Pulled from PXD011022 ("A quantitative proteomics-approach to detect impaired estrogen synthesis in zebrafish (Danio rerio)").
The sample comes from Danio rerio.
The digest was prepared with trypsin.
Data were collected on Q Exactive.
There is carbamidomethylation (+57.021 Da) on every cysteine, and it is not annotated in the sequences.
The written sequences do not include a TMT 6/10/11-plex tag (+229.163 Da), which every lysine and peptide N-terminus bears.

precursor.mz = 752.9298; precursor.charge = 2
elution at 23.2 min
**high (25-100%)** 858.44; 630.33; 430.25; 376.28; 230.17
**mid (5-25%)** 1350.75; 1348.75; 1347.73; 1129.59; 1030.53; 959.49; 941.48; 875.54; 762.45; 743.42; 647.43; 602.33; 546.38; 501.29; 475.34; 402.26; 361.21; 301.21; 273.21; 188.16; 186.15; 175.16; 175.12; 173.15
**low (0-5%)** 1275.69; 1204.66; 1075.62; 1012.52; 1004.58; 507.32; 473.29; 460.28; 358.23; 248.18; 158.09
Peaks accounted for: whole tag (230.17) | a1 (273.21) | b1 (301.21) | y1 (376.28) | a2 (402.26) | b2 (430.25) | a3 (473.29) | y2 (475.34) | b3 (501.29) | y3 (546.38) | a4 (602.33) | b4 (630.33) | y4 (647.43) | b5 (743.42) | y5 (762.45) | b6 (858.44) | y6 (875.54) | b7-H2O (941.48) | b7 (959.49) | y7 (1004.58) | b8-H2O (1012.52) | b8 (1030.53) | y8 (1075.62) | b9 (1129.59) | y9 (1204.66)
Rank 1: AEAELDTAVK
Posterior probability: 99%
Modified residues: only the fixed ones | Error: -6.6 ppm | Share of listed intensity explained: 84% | From protein: Uncharacterized protein si:ch211-14a17.10 isoform X1 (si:ch211-14a17.10, A0AC58HQF3) | Stretches of unproven order: none